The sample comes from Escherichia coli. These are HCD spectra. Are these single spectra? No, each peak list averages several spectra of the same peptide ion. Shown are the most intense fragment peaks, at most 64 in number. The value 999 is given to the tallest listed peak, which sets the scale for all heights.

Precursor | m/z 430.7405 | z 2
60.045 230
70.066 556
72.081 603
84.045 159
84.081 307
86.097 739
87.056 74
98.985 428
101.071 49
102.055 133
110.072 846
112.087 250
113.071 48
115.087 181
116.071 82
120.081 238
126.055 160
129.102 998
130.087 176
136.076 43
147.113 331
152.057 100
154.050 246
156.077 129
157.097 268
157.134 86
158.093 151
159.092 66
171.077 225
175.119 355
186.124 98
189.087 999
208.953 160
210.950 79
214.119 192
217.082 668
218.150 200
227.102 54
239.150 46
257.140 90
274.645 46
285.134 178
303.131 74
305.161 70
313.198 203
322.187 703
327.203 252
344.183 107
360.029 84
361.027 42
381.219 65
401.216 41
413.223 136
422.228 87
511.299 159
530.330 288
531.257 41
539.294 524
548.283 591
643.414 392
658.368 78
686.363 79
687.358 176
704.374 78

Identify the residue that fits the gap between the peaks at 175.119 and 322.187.
Delta = 147.068; match: phenylalanine (F) (residue mass 147.068).

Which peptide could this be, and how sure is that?
GVRPEFR
Probability correct: 0.95

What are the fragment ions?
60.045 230 n/a
70.066 556 Imm-P
72.081 603 Imm-V
84.045 159 Imm-E-H2O
84.081 307 n/a
86.097 739 n/a
87.056 74 n/a
98.985 428 n/a
101.071 49 n/a
102.055 133 Imm-E
110.072 846 n/a
112.087 250 Imm-R-NH3
113.071 48 n/a
115.087 181 n/a
116.071 82 n/a
120.081 238 Imm-F
126.055 160 n/a
129.102 998 a2
130.087 176 n/a
136.076 43 n/a
147.113 331 n/a
152.057 100 n/a
154.050 246 n/a
156.077 129 n/a
157.097 268 b2
157.134 86 n/a
158.093 151 y1-NH3
159.092 66 n/a
171.077 225 n/a
175.119 355 y1
186.124 98 n/a
189.087 999 n/a
208.953 160 n/a
210.950 79 n/a
214.119 192 n/a
217.082 668 n/a
218.150 200 n/a
227.102 54 n/a
239.150 46 n/a
257.140 90 n/a
274.645 46 y4++
285.134 178 n/a
303.131 74 n/a
305.161 70 y2-NH3
313.198 203 b3
322.187 703 y2
327.203 252 n/a
344.183 107 y5-NH3++
360.029 84 n/a
361.027 42 n/a
381.219 65 n/a
401.216 41 n/a
413.223 136 n/a
422.228 87 precursor-NH3++
511.299 159 a5
530.330 288 n/a
531.257 41 y4-NH3
539.294 524 b5
548.283 591 y4
643.414 392 n/a
658.368 78 a6
686.363 79 b6
687.358 176 y5-NH3
704.374 78 n/a

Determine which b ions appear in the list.
b2, b3, b5 and b6.

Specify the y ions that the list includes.
y1, y2 and y4.

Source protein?
6-phosphogluconolactonase (pgl, P52697), residues 53 to 59.

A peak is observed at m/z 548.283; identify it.
m/z: 548.283 | Ion: y4 | Description: the last 4 residues (PEFR), charge 1+